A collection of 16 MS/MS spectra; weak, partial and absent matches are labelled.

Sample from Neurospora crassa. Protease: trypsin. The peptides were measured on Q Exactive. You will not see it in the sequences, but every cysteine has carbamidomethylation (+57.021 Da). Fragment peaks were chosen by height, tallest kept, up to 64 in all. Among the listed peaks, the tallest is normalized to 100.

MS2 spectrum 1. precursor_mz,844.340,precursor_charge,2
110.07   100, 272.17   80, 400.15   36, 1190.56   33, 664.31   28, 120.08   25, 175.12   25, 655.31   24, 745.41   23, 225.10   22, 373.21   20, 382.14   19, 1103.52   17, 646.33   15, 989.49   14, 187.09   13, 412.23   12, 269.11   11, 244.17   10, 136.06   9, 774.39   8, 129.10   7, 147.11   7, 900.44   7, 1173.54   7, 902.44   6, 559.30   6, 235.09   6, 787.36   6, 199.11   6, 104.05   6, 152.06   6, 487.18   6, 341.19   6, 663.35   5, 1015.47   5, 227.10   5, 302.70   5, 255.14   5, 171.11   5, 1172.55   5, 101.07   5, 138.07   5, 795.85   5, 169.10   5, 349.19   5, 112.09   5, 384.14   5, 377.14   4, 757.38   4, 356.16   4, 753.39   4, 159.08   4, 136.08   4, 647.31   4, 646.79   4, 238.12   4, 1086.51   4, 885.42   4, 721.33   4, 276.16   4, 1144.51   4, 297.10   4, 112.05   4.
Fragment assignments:
y1 +R	175.12
y2 +P	272.17
b3 +MMH	400.15
b4 +S	487.18
y2-NH3	255.14
y3-H3PO4	341.19
y4-H3PO4	412.23
y5-H3PO4	559.30
y6-H3PO4	646.33
y7-H3PO4	774.39
y8-H3PO4	902.44
y9-H3PO4	989.49
y10-H3PO4	1103.52
y11-H3PO4	1190.56
y12-H3PO4(2+)	664.31
b3-H2O	382.14
a2	235.09
int HS	225.10
int MH	269.11
Imm-Q	101.07
Imm-M	104.05
Imm-H	110.07
Imm-R-NH3	112.09
Imm-F	120.08
Call: MMHSNSQQSFAS(ph)PR
Est. probability: 0.99
Molecular formula: C65H103N22O25PS2
Source protein: LsmAD domain-containing protein (NCU05400, Q1K8R9)
Location: 866-879
Organism: Neurospora crassa
Order taken from the database: M1-H3, N5-S12

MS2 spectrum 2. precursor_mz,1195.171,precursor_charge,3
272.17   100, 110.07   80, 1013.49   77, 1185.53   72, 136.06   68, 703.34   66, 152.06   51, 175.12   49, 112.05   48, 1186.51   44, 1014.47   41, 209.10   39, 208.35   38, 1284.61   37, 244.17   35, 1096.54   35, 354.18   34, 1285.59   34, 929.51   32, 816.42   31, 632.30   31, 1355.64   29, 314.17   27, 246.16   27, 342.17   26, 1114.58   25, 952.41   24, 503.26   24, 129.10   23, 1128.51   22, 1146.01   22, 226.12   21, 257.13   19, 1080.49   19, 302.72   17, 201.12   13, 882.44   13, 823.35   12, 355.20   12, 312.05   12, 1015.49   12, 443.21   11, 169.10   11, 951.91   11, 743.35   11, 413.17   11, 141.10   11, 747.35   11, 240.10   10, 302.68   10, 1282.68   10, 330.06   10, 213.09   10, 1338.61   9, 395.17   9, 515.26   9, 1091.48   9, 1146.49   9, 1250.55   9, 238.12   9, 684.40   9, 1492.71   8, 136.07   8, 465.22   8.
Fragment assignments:
y1 +R	175.12
y2 +A	246.16
y4 +QE	503.26
y5 +E	632.30
y6 +A	703.34
y7 +L	816.42
y8 +L	929.51
y12	1282.68
b2 +QQ	257.13
b3 +P	354.18
y17-H3PO4(2+)	882.44
b2-NH3	240.10
b10-H3PO4	952.41
int PAG	226.12
int LAE	314.17
int PDEA	413.17
Call: QQPAGQS(ph)SDAQEAQSEPDEAS(ph)PAGQLLAEQEAR
Est. probability: 0.40
Also possible: QQPAGQSS(ph)DAQEAQSEPDEAS(ph)PAGQLLAEQEAR (prob. 0.30); QQPAGQSSDAQEAQS(ph)EPDEAS(ph)PAGQLLAEQEAR (prob. 0.15)
The doubt is over which residue is modified.
Source protein: Uncharacterized protein (NCU03053, Q7SCK8)
Location: 552-584
Organism: Neurospora crassa

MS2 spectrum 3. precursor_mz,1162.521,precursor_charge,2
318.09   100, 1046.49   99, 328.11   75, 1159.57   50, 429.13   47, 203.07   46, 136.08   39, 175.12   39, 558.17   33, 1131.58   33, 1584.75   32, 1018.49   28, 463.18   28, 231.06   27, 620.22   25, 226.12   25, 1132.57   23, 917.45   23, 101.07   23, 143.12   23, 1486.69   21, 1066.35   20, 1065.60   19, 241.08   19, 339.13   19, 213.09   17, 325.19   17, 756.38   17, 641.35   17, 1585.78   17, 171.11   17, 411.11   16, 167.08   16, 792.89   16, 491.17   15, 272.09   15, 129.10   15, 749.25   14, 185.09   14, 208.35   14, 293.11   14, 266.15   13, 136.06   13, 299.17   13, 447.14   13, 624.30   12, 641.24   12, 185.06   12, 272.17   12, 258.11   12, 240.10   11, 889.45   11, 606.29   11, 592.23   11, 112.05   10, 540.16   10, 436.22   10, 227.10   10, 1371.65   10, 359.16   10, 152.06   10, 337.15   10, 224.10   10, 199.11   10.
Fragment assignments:
y1 +R	175.12
y7	756.38
y14	1584.75
y14(2+)	792.89
b3-H3PO4	258.11
b4-H3PO4	359.16
Imm-Q	101.07
Call: T(ph)SSTPSVPQVQNFDQSGAHTR
Est. probability: 0.55
Also possible: TSST(ph)PSVPQVQNFDQSGAHTR (prob. 0.10); TSS(ph)TPSVPQVQNFDQSGAHTR (prob. 0.10); TSSTPS(ph)VPQVQNFDQSGAHTR (prob. 0.05)
The doubt is over which residue is modified.
Source protein: Protein BNI4 (NCU00064, Q7RX86)
Location: 95-115
Organism: Neurospora crassa

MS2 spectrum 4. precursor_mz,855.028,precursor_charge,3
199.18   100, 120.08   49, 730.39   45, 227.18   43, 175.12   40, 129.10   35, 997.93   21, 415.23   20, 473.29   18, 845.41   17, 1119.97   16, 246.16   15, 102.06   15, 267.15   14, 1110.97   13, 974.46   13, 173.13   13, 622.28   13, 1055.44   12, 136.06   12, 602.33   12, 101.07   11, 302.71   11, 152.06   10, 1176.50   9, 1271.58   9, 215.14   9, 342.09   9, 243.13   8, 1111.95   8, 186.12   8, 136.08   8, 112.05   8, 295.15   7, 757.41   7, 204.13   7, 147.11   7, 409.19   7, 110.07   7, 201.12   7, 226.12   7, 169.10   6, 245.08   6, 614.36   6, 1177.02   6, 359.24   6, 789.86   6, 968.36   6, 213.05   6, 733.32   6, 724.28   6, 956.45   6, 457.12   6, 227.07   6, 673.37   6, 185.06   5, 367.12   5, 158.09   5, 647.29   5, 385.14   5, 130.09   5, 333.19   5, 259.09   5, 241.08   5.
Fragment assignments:
y1 +K	147.11
y2 +G	204.13
y4 +PN	415.23
y6 +AK	614.36
y13(2+)	733.32
y1-H2O	129.10
y1-NH3	130.09
y2-H2O	186.12
Imm-Q	101.07
Imm-E	102.06
Call: KLM(ox)AAT(ph)QEESDEEM(ox)EDAKPNGK
Est. probability: 0.40
Also possible: KLM(ox)AATQEES(ph)DEEM(ox)EDAKPNGK (prob. 0.20)
The doubt is over which residue is modified.

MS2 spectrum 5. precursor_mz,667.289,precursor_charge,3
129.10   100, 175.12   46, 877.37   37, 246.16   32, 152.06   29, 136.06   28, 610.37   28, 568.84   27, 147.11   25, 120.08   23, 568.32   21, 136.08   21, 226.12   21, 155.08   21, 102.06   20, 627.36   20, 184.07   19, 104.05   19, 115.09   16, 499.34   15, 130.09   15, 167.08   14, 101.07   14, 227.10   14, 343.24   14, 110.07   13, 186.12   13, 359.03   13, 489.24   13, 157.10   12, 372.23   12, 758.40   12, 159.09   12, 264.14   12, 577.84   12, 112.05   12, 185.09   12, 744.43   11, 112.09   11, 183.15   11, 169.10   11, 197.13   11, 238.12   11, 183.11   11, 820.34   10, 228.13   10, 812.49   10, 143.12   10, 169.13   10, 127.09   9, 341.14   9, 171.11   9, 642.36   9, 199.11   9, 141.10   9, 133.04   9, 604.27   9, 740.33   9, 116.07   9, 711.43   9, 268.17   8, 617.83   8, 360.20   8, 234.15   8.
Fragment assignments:
y1 +R	175.12
y2 +A	246.16
y4 +QD	489.24
y5 +D	604.27
y7 +SE	820.34
y8 +G	877.37
b5-H3PO4	568.32
Imm-Q	101.07
Imm-E	102.06
Imm-R-NH3	112.09
Imm-C(cam)	133.04
Call: RKS(ph)VDPSCIGSEDQDAR
Est. probability: 0.80
Also possible: RKSVDPS(ph)CIGSEDQDAR (prob. 0.10)
The doubt is over which residue is modified.
Source protein: Uncharacterized protein (NCU06065, Q7S4Y5)
Location: 408-424
Organism: Neurospora crassa

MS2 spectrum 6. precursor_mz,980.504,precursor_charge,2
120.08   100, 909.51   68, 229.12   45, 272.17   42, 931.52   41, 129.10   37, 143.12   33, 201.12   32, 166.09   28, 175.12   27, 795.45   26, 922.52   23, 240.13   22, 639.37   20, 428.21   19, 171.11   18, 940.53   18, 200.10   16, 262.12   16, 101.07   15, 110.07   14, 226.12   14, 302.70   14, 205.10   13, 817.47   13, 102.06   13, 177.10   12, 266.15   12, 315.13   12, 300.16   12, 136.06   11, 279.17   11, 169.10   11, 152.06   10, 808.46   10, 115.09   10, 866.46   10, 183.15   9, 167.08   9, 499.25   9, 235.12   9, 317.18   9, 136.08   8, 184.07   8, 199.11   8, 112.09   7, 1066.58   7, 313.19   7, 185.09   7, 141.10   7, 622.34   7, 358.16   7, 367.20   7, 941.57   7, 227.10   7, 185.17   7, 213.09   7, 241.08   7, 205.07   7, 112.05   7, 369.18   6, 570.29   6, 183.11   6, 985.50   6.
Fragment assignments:
y1 +R	175.12
y2 +P	272.17
y5 +PNR	639.37
b2 +LD	229.12
b3 +A	300.16
b4 +Q	428.21
y5-NH3	622.34
y10-H3PO4	1066.58
y16-H3PO4(2+)	817.47
a2	201.12
precursor-H3PO4(2+)	931.52
int AQL	313.19
int DAQ	315.13
Imm-Q	101.07
Imm-R-NH3	112.09
Call: LDAQLAALSLGTS(ph)PNRPR
Est. probability: 0.65
Also possible: LDAQLAALS(ph)LGTSPNRPR (prob. 0.10); LDAQLAALSLGT(ph)SPNRPR (prob. 0.10)
The doubt is over which residue is modified.
Source protein: Uncharacterized protein (NCU03681, Q1K809)
Location: 225-242
Organism: Neurospora crassa

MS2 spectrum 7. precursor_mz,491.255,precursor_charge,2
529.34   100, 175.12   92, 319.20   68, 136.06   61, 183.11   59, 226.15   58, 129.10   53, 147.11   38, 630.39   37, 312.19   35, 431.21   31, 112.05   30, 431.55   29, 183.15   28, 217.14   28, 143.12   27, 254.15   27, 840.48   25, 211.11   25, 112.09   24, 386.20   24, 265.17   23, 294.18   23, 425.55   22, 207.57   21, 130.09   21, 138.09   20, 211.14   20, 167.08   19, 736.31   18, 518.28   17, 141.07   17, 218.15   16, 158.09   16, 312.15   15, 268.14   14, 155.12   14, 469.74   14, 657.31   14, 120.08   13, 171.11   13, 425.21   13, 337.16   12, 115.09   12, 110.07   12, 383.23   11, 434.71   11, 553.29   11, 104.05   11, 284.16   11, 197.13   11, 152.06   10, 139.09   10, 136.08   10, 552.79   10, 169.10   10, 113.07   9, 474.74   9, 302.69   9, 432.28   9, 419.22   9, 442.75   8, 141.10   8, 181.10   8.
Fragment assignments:
y1 +K	147.11
y2 +A	218.15
y3 +T	319.20
y4 +I	432.28
y5 +P	529.34
y5(2+)	265.17
y6 +T	630.39
y1-H2O	129.10
y1-NH3	130.09
b2-H3PO4	141.07
b3-H3PO4	254.15
int ITP-H2O	294.18
int ITP	312.19
int PITA	383.23
Call: AS(ph)ITPITAK
Est. probability: 0.99
Molecular formula: C40H73N10O16P
Source protein: 1,3-beta-glucanosyltransferase (gel-4, Q7S962)
Location: 29-37
Organism: Neurospora crassa
Order taken from the database: A1-I3

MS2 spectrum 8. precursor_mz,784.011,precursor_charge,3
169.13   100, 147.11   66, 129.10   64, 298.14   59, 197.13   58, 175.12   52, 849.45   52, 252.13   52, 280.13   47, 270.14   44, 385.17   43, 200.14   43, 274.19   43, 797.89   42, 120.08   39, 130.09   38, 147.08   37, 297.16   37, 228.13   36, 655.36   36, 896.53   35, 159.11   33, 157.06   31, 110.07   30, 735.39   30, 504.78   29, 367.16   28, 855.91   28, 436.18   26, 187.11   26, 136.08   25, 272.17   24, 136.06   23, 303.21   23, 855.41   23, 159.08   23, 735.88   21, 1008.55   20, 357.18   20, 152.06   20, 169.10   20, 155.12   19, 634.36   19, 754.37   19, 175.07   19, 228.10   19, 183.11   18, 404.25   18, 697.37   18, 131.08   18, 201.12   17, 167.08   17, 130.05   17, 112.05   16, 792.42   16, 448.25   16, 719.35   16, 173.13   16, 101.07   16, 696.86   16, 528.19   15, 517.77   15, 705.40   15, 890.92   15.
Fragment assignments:
y1 +K	147.11
y3 +GV	303.21
y4 +T	404.25
y9	1008.55
y9(2+)	504.78
b3 +(pyro)-QSV	298.14
b4 +S	385.17
y1-H2O	129.10
y1-NH3	130.09
y13-H3PO4(2+)	696.86
y14-H3PO4(2+)	754.37
y15-H3PO4(2+)	797.89
y16-H3PO4(2+)	855.41
y17-H3PO4(2+)	890.92
b3-H2O	280.13
b4-H2O	367.16
a3	270.14
a4	357.18
Imm-Q	101.07
Imm-Y	136.08
y16-H3PO4(2+) M+1	855.91
Call: (pyro)-QSVSSADSDSLS(ph)DYRDGLTGVK
Est. probability: 0.60
Also possible: (pyro)-QSVSSADSDS(ph)LSDYRDGLTGVK (prob. 0.40)
The doubt is over which residue is modified.
Source protein: Developmental regulator flbA (NCU08319, V5IQ27)
Location: 452-473
Organism: Neurospora crassa

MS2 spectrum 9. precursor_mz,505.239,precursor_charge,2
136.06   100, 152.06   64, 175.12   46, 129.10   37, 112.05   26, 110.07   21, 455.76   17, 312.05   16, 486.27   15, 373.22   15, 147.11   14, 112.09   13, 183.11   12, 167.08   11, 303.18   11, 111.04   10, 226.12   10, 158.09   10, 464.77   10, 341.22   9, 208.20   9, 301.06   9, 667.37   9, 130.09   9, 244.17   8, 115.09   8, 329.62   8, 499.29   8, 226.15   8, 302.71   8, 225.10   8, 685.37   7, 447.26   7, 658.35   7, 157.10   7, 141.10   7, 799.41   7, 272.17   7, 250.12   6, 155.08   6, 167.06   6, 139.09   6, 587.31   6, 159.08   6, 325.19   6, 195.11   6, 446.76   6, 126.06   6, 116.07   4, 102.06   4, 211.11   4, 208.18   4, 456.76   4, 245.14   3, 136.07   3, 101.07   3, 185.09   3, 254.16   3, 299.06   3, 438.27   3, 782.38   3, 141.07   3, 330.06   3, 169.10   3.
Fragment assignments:
y1 +K	147.11
y2 +P	244.17
y6	587.31
y7 +A	658.35
y1-H2O	129.10
y1-NH3	130.09
y2-H2O	226.15
b2-H3PO4	141.07
b4-H3PO4	325.19
Imm-Q	101.07
Call: AS(ph)LAASQGPK
Est. probability: 0.90
Molecular formula: C39H69N12O17P
Source protein: Vacuolar protein sorting-associated protein 17 (NCU07020, Q7S9B5)
Location: 560-569
Organism: Neurospora crassa
Order taken from the database: A1-L3, A5-G8

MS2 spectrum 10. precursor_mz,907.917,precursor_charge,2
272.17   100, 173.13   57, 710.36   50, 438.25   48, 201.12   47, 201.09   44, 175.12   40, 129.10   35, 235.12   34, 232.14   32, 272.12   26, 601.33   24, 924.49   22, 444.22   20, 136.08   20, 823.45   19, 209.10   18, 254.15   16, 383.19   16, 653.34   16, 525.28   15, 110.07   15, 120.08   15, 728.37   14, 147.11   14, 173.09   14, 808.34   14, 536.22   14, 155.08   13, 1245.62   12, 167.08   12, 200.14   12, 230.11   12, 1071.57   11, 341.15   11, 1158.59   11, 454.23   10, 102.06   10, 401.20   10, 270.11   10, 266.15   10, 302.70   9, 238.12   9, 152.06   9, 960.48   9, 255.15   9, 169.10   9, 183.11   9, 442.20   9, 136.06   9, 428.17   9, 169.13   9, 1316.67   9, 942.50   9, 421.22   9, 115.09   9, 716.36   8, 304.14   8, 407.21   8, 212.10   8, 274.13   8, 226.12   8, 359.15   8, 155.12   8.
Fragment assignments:
y1 +R	175.12
y2 +P	272.17
y4 +PS(ph)	536.22
y8	808.34
b2 +SI	201.12
b4 +AE	401.20
y2-NH3	255.15
y4-H3PO4	438.25
y5-H3PO4	525.28
y7-H3PO4	653.34
y8-H3PO4	710.36
y9-H3PO4	823.45
y10-H3PO4	924.49
y11-H3PO4	1071.57
y12-H3PO4	1158.59
y13-H3PO4	1245.62
y14-H3PO4	1316.67
b2-H2O	183.11
b3-H2O	254.15
b4-H2O	383.19
b5-H2O	454.23
a2	173.13
int AE-CO	173.09
int AE	201.09
int AEA	272.12
int AEAS	359.15
Imm-E	102.06
Imm-F	120.08
Call: SIAEASSFTLGGASPS(ph)PR
Est. probability: 0.99
Molecular formula: C74H120N21O30P
Source protein: General amino-acid permease GAP1 (NCU05830, Q7S5L3)
Location: 32-49
Organism: Neurospora crassa
Order taken from the database: S1-I2, A3-E4, A5-L10, G11-S14, P15-S16

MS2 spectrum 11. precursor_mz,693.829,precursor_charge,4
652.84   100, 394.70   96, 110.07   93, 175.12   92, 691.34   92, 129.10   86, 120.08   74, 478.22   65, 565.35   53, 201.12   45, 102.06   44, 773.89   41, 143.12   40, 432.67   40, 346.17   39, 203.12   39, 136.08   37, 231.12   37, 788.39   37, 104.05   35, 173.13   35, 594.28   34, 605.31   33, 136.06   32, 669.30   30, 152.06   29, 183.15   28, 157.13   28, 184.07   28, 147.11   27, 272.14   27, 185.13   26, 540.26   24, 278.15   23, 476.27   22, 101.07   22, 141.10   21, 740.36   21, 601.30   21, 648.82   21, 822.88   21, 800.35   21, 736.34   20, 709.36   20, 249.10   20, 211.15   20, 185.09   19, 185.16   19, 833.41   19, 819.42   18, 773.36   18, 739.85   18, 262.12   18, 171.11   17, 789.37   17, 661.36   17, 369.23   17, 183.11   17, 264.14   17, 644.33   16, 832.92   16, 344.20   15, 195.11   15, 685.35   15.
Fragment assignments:
y1 +R	175.12
y6	594.28
y7 +P	691.34
y7(2+)	346.17
y8 +P	788.39
y8(2+)	394.70
b2 +RD	272.14
b4-H3PO4	478.22
b7-H3PO4	773.36
b13-H3PO4(2+)	739.85
Imm-H	110.07
Imm-Y	136.08
b13-H3PO4(2+) M+1	740.36
Call: RDHS(ph)PPTPPPHYNLPPTPPSGSTSR
Est. probability: 0.80
Also possible: RDHSPPT(ph)PPPHYNLPPTPPSGSTSR (prob. 0.05)
The doubt is over which residue is modified.
Source protein: DNAJ domain-containing protein (NCU00170, Q7RXN8)
Location: 104-128
Organism: Neurospora crassa

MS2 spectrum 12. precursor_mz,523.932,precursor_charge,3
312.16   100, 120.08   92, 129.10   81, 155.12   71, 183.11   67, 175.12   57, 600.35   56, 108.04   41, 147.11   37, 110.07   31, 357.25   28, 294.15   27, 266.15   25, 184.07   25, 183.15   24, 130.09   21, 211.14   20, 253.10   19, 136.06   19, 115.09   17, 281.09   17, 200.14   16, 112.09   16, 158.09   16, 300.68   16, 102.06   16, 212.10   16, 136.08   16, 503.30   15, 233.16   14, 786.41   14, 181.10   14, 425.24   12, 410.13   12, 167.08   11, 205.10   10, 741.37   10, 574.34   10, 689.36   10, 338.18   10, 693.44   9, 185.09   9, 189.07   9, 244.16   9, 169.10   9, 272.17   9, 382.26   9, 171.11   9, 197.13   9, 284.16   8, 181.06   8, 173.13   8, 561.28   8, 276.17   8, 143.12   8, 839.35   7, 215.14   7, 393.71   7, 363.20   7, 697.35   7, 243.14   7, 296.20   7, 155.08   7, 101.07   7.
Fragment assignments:
y1 +R	175.12
y2 +T	276.17
y4 +NL	503.30
y5 +P	600.35
y5(2+)	300.68
y1-NH3	158.09
b5-H3PO4	561.28
b7-H2O	839.35
Imm-R-NH3	112.09
Imm-F	120.08
Call: RFSTS(ph)PTLPNLTR
Est. probability: 0.60
Also possible: RFST(ph)SPTLPNLTR (prob. 0.15); RFS(ph)TSPTLPNLTR (prob. 0.10)
The doubt is over which residue is modified.
Source protein: Uncharacterized protein (NCU01908, Q7SH98)
Location: 325-337
Organism: Neurospora crassa

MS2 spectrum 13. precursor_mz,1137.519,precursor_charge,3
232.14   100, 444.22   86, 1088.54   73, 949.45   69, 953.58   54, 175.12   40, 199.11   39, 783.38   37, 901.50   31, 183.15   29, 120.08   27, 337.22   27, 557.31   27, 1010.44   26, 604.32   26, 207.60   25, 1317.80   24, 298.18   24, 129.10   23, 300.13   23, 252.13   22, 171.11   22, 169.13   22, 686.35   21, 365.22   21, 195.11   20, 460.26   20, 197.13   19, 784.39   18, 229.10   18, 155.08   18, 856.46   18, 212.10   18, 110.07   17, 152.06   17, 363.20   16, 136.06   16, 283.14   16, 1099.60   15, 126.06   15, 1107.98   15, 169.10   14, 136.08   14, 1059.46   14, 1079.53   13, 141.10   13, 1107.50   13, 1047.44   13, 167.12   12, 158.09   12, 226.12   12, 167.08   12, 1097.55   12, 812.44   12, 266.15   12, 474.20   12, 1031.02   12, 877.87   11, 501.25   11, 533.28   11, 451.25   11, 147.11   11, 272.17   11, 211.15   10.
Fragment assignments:
y1 +R	175.12
y2 +G	232.14
y4 +PD	444.22
y5 +I	557.31
y6 +E	686.35
y8 +GI	856.46
b2 +TP	199.11
b3 +V	298.18
b9	901.50
b9(2+)	451.25
b11 +PT	1099.60
y1-NH3	158.09
y16-H3PO4(2+)	877.87
y19-H3PO4(2+)	1010.44
y21-H3PO4(2+)	1107.50
b8-H2O	812.44
a2	171.11
int PPA	266.15
int PPPA	363.20
int PPPPA	460.26
int PVAQH	533.28
int PVAQHA	604.32
Imm-H	110.07
Call: TPVPVAQHAPTPPPPAPES(ph)DDDEEGIEIPDGR
Est. probability: 0.90
Molecular formula: C144H221N38O56P
Source protein: Diploid state maintenance protein chpA (NCU03087, V5IRK3)
Location: 95-126
Organism: Neurospora crassa
Order taken from the database: T1-P2, P4-A9, P10-T11, P12-E24, G25-I26, P29-D30

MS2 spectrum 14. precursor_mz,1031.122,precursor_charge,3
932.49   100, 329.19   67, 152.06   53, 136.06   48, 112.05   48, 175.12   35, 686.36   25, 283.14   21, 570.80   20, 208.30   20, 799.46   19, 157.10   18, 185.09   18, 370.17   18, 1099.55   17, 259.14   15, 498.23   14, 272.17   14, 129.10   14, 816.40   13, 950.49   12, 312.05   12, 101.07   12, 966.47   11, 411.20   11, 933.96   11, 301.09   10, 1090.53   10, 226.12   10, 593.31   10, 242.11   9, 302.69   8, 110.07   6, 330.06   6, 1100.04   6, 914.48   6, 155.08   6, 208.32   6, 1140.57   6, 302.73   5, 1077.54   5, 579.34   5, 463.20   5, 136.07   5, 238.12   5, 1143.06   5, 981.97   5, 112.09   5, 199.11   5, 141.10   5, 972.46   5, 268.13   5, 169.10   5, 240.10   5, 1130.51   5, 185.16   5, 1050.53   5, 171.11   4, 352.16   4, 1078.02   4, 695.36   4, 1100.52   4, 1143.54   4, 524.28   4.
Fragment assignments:
y1 +R	175.12
y3 +PG	329.19
b2 +SP	185.09
b3 +G	242.11
b4 +Q	370.17
b5 +Q	498.23
y10-H3PO4(2+)	570.80
b4-H2O	352.16
b6-H2O	593.31
a2	157.10
int PGQ	283.14
int PGQQ	411.20
int PGQQL	524.28
Imm-Q	101.07
Imm-R-NH3	112.09
Imm-Y	136.07
Call: SPGQQLSPTSPTGYSPTS(ph)PQYS(ph)PRTPGR
Est. probability: 0.15
Also possible: SPGQQLSPTSPTGYSPTS(ph)PQYSPRT(ph)PGR (prob. 0.15); SPGQQLS(ph)PTSPTGYSPTSPQYS(ph)PRTPGR (prob. 0.10); SPGQQLS(ph)PTSPTGYSPTSPQYSPRT(ph)PGR (prob. 0.10)
The doubt is over which residue is modified.

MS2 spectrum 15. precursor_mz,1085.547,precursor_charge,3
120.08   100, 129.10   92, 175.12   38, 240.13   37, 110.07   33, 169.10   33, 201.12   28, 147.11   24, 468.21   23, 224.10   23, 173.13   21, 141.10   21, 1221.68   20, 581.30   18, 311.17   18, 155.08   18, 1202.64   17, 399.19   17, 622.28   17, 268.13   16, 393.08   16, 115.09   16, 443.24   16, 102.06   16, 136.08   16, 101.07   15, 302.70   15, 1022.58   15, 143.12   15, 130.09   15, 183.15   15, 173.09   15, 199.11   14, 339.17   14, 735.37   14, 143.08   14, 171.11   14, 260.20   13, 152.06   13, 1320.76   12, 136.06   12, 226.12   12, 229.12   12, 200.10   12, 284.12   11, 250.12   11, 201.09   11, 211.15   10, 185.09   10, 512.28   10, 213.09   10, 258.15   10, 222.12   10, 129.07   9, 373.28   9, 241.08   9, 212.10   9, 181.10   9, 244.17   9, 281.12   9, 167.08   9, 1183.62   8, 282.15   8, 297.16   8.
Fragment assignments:
y1 +K	147.11
y2 +L	260.20
y3 +L	373.28
y10	1022.58
y12 +AQ	1221.68
y23(2+)	1202.64
b2 +AT	173.09
y1-H2O	129.10
y1-NH3	130.09
b2-H2O	155.08
b4-H3PO4	339.17
int TGV-H2O	240.13
int TGV	258.15
int PTAE	399.19
int PTAEL	512.28
Imm-Q	101.07
Imm-E	102.06
Imm-F	120.08
Call: ATS(ph)PTAELPTTGVEEEKLVAQGMAATFALLK
Est. probability: 0.65
Also possible: ATSPT(ph)AELPTTGVEEEKLVAQGMAATFALLK (prob. 0.15)
The doubt is over which residue is modified.
Source protein: SART-1 protein (NCU11222, A7UW23)
Location: 452-482
Organism: Neurospora crassa

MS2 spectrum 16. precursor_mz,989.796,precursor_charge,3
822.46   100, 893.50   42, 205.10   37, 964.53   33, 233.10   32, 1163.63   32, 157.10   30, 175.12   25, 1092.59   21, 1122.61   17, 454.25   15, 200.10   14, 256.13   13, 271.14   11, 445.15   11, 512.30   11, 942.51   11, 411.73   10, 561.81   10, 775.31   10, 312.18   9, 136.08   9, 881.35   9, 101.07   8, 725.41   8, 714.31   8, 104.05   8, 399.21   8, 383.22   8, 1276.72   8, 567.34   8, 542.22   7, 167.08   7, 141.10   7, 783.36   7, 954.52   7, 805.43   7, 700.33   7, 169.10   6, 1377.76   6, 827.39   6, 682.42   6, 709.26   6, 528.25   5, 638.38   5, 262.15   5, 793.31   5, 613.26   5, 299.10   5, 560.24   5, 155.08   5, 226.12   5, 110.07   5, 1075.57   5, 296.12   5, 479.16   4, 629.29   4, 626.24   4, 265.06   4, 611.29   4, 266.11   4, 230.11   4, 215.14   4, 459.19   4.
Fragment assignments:
y1 +R	175.12
y2 +H	312.18
y3 +A	383.22
y4 +A	454.25
y5 +I	567.34
y6 +A	638.38
y7 +S	725.41
y8 +P	822.46
y8(2+)	411.73
y9 +A	893.50
y10 +A	964.53
y11 +Q	1092.59
y12 +A	1163.63
y13 +I	1276.72
y14 +T	1377.76
b2 +TM	233.10
b4 +MD	479.16
y8-NH3	805.43
y11-NH3	1075.57
b8-H2O	775.31
a2	205.10
int AP-CO	141.10
int AP	169.10
int AQ	200.10
int TI	215.14
int APS	256.13
int PS(ph)	265.06
int AQA	271.14
Imm-Q	101.07
Imm-M	104.05
Imm-H	110.07
Imm-Y	136.08
Call: TMMDGGSLPS(ph)PTYTATIAQAAPSAIAAHR
Est. probability: 0.65
Also possible: TMMDGGS(ph)LPSPTYTATIAQAAPSAIAAHR (prob. 0.10); TMMDGGSLPSPTYT(ph)ATIAQAAPSAIAAHR (prob. 0.10); TMMDGGSLPSPT(ph)YTATIAQAAPSAIAAHR (prob. 0.10)
The doubt is over which residue is modified.
Source protein: Cell pattern formation-associated protein asm-1 (Asm-1, Q1K6U0)
Location: 613-641
Organism: Neurospora crassa